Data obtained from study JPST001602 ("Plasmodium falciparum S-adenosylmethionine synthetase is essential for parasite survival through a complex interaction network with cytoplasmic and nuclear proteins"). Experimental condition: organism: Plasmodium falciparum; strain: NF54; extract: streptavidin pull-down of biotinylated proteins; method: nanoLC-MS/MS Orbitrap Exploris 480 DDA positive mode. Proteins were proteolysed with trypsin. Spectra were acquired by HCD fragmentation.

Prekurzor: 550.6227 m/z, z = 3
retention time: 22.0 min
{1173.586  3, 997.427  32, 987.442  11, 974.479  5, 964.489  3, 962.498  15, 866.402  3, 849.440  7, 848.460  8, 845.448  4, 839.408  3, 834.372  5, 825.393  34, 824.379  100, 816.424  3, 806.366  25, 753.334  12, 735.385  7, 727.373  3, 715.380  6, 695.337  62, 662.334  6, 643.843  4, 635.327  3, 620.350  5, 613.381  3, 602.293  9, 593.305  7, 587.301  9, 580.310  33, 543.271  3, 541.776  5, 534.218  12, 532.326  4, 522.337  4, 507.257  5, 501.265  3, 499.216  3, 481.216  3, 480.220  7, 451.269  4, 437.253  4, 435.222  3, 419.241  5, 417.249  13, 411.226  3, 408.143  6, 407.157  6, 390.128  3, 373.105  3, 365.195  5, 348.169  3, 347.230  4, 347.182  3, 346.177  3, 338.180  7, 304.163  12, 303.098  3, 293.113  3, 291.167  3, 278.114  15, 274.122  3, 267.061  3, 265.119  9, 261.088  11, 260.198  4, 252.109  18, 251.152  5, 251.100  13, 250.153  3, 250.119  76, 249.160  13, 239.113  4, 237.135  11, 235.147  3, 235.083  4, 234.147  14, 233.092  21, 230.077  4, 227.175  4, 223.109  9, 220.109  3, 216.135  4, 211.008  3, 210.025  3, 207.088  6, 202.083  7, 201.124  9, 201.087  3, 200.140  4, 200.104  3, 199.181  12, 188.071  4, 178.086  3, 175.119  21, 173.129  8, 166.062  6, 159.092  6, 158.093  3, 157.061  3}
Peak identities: y2 +IK 260.198, y7 845.448, y8 +E 974.479, y10 +AQ 1173.586, y10(2+) 587.301, y11(2+) +L 643.843, b2 +YS 251.100, y9-17(2+) 543.271, y11-17(2+) 635.327, y13-17(2+) 735.385, b2-18 233.092, b3-18 346.177, a2 223.109
Best candidate: YSLLAQENDKNNIK
Chance of being right: 0.90
Competing matches: none
Modifications: none
Explained intensity: 9%
Bonds covered: 6 of 13
Neutral mass: 1648.846 Da
Residues the ladder does not order: Y1-S2, A5-Q6, N8-N12, I13-K14
Apparently also in the isolation window: HNIDLC[+57.0215]ISK, 2+, precursor 550.28. Ions: y2 234.147, b2 252.109, y3 347.230, b3 365.195, b4 480.220, y4 507.257, b5 593.305, b6 753.334, y7 848.460, y8 962.498